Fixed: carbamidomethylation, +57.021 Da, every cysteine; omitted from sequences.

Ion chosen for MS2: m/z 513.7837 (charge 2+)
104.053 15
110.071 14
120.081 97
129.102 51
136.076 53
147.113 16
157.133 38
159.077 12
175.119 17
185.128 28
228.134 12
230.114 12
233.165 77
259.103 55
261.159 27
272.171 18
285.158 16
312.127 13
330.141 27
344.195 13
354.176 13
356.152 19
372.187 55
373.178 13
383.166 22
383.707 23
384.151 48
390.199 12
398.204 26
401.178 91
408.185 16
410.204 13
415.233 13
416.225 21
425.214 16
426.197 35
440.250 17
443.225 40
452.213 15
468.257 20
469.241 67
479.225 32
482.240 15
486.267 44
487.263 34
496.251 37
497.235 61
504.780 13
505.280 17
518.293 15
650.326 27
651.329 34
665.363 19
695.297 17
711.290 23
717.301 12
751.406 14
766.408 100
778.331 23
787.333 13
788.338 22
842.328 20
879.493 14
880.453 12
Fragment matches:
- y(6), 766.408
- immonium F, 120.081
- a(2), 233.165
- y(3)-H2O, 372.187
- y(1)-H2O, 129.102
- b(2), 261.159
- y(6)++, 383.707
- y(5), 665.363
- int(TFKQ), 505.280
- y(7)++, 440.250
- y(1), 147.113
- y(4), 518.293
- y(7), 879.493
- b(3)-H2O, 344.195
- precursor-H2O++, 504.780
- b(7), 880.453
- y(3), 390.199
Top candidate: FLTFKQDK (confidence 0.99)
Mods: none | Formula: C49H75N11O13 | Mass error: -1.7 ppm | Bonds covered: 6 of 7 | From protein: Small ribosomal subunit protein bS6 (rpsF, A0A139KNN7) | Protein positions: 88-95 | Protein's organism: Bacteroides intestinalis | Neutral mass: 1025.553 Da | Order taken from the database: Q6-D7
Likely interfering peptide: HFDGTTGAVYASPGR (3+, m/z 512.58): y(1) 175.119, y(4) 416.225, y(5) 487.263, y(6) 650.326, b(8) 787.333

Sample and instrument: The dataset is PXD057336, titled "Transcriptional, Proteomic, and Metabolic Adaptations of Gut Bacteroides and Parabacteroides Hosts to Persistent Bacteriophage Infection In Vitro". Protein digestion was performed with trypsin. Mass spectrometer Orbitrap Exploris 480, fragmentation HCD.